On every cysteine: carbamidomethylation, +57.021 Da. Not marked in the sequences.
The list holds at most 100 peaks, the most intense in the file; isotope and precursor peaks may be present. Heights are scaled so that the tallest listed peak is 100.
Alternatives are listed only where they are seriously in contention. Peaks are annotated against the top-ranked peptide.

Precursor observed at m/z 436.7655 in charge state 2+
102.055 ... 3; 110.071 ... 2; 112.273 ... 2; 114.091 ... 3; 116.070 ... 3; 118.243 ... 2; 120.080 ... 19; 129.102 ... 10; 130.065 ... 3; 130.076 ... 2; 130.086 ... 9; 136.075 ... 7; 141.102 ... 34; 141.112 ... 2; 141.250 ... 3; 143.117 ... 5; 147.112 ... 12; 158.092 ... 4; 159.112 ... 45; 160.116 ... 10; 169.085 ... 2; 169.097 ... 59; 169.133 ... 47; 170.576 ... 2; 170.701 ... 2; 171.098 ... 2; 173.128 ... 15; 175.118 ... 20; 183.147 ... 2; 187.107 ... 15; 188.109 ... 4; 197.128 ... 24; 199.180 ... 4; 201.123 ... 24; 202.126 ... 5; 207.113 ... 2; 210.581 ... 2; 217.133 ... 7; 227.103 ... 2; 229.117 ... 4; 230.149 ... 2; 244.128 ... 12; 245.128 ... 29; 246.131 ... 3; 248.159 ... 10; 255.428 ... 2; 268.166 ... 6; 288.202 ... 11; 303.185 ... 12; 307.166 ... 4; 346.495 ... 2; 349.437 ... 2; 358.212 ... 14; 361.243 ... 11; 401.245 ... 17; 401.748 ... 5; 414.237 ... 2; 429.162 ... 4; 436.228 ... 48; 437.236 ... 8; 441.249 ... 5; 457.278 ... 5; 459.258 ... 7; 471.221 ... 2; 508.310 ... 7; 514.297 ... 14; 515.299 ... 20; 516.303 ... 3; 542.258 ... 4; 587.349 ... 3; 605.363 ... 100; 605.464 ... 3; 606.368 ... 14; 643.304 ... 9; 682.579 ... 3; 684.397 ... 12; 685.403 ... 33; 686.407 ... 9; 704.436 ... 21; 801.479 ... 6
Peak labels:
| m/z | ion |
|---|---|
| 120.080 | F immonium |
| 129.102 | y1-18 |
| 130.086 | y1-17 |
| 141.102 | a2 |
| 147.112 | y1 |
| 169.097 | b2 |
| 169.133 | internal PV-28 |
| 197.128 | internal PV |
| 217.133 | internal PF-28 |
| 230.149 | y2-18 |
| 245.128 | internal PF |
| 246.131 | internal PF isotope |
| 248.159 | y2 |
| 268.166 | b3 |
| 303.185 | y5^2+ |
| 358.212 | internal PFI |
| 361.243 | y3 |
| 401.245 | y7^2+ |
| 401.748 | y7^2+ isotope |
| 441.249 | internal PVPF |
| 457.278 | internal VPFI |
| 459.258 | internal PFIT |
| 508.310 | y4 |
| 587.349 | y5-18 |
| 605.363 | y5 |
| 606.368 | y5 isotope |
| 704.436 | y6 |
| 801.479 | y7 |
Call: APVPFITK
Confidence: almost certain, 99%
Mods: none | Chemical formula: C43H69N9O10 | Theoretical neutral mass: 871.5167 Da | Precursor error: -0.3 ppm | Matched intensity: 55% | Protein match: Putative protein TIC 214 N-terminal part (TIC214, P12221) | Order not shown by the fragments: none

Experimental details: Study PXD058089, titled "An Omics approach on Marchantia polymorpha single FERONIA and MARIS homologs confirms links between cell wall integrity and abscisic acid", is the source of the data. Source species: Marchantia polymorpha. Sample conditions: run type: fraction series; material: thallus with rhizoids; pooled conditions: Tak-1, Tak-2, Mpfer-1, Mpmri-1; extract: strong cation exchange fractionation; fraction: SCX fraction 7. Proteins were cut into peptides with trypsin. Acquisition: HCD on Q Exactive Plus.